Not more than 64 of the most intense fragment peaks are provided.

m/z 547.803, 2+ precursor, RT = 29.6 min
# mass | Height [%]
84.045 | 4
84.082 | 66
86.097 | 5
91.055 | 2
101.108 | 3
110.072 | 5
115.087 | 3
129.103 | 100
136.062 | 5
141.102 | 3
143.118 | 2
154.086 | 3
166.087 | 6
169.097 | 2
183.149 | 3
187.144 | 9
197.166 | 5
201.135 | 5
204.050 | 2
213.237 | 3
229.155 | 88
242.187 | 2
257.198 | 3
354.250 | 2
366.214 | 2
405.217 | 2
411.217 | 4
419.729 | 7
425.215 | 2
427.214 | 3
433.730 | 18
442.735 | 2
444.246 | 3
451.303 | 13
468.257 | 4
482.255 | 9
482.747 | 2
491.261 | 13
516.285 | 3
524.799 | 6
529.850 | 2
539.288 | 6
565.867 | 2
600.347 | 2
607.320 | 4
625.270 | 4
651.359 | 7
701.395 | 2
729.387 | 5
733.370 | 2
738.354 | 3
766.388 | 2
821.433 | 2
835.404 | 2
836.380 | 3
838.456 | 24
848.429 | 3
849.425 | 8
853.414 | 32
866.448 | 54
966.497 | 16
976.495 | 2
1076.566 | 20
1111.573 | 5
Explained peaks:
y2 +PL 229.155
y3 +H 366.214
y5 +RE 651.359
y6 +D 766.388
y7 +S 853.414
y7^2+ 427.214
y8 +L 966.497
b2 +KL 242.187
b4 +SD 444.246
b5 +R 600.347
b6 +E 729.387
b7 +H 866.448
b7^2+ 433.730
b8^2+ +P 482.255
y7-18 835.404
b7-17 849.425
b7-17^2+ 425.215
a1 101.108
a6 701.395
a7 838.456
precursor-17^2+ 539.288
imm. E-18 84.045
imm. K-17 84.082
imm. L/I 86.097
imm. H 110.072
Ranking:
#1 KLSDREHPL (confidence 99%)
PTMs: none | Molecular formula: C47H79N15O15 | Cleavages seen: 8 of 8

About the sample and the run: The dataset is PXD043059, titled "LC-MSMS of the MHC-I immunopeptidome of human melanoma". The sample analysed here came from Homo sapiens. Peptides analyzed as is, no protease digest. Analysis was carried out on orbitrap.